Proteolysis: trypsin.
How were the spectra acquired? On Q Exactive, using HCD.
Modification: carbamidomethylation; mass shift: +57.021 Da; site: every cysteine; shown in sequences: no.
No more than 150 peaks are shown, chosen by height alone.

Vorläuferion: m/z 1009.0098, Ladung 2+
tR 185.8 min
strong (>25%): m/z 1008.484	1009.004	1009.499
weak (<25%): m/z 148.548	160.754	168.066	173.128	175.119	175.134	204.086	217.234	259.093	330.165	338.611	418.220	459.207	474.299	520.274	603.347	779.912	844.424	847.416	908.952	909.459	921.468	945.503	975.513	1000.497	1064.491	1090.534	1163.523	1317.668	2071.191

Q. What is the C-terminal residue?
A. That is arginine (R).

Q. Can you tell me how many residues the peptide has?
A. It has 17 residues.

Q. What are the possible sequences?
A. SIEEIQNLDKEDESLVR
Estimated probability: 99%

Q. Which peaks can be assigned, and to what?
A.
- y1, 175.119
- y4, 474.299
- y5, 603.347
- y7, 847.416
- y8, 975.513
- y9, 1090.534
- y11, 1317.668
- y13^2, 779.912
- y14^2, 844.424
- y15^2, 908.952
- b3, 330.165
- b4, 459.207
- a2, 173.128
- precursor-17^2, 1000.497
- precursor^2, 1009.004
- internal EE, 259.093
- y15^2 M+1, 909.459
- precursor^2 M+1, 1009.499

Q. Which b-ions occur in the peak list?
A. b3 and b4.

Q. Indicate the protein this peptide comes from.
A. Rho GDP-dissociation inhibitor 3 (TRIADDRAFT_63598, B3RMN3, Trichoplax adhaerens), residues 24 to 40.